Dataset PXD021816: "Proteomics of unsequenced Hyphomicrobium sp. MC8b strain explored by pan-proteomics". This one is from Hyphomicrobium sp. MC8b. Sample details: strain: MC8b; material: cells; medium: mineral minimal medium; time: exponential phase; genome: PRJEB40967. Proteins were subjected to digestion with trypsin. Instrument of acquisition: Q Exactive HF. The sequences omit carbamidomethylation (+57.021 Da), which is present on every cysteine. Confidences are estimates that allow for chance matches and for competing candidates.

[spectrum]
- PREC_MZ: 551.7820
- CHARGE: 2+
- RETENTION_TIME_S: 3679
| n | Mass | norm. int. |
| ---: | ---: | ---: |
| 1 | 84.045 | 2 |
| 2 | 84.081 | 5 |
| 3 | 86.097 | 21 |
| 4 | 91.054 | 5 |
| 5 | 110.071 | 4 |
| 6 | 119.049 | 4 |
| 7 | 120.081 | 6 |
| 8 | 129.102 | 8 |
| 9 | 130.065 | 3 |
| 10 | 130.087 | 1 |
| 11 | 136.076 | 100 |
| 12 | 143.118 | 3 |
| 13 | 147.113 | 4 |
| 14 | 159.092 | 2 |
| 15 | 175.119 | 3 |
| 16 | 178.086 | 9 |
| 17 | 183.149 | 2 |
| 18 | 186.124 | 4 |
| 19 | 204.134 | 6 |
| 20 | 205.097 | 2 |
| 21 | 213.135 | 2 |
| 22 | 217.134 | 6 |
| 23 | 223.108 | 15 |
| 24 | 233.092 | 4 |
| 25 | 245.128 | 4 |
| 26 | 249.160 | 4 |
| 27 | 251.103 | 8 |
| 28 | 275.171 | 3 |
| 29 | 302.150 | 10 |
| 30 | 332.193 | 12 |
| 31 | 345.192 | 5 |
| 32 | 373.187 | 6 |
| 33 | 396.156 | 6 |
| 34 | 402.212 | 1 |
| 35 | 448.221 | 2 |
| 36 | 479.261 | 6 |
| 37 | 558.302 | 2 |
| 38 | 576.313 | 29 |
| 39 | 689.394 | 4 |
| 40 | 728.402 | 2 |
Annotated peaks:
imm. Y: 136.076
y6: 576.313
imm. L/I: 86.097
a2: 223.108
y4: 332.193
PFG internal: 302.150
b2: 251.103
y1-H2O: 129.102
PFGA internal: 373.187
PF-CO internal: 217.134
y5: 479.261
imm. F: 120.081
y2: 204.134
b3-H2O: 396.156
imm. K-NH3: 84.081
PF internal: 245.128
y7: 689.394
b2-H2O: 233.092
y2-H2O: 186.124
y1: 147.113
y3: 275.171
FG internal: 205.097
y1-NH3: 130.087
Peptide matches: {"YSYIPFGAGK": "99%"}
Elemental formula: C54H75N11O14
Error: -0.0 ppm
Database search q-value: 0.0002
Source protein: Cytochrome P450 (SAMN04488557_2831, A0A1I7NQ83)
Measured neutral mass: 1101.549 Da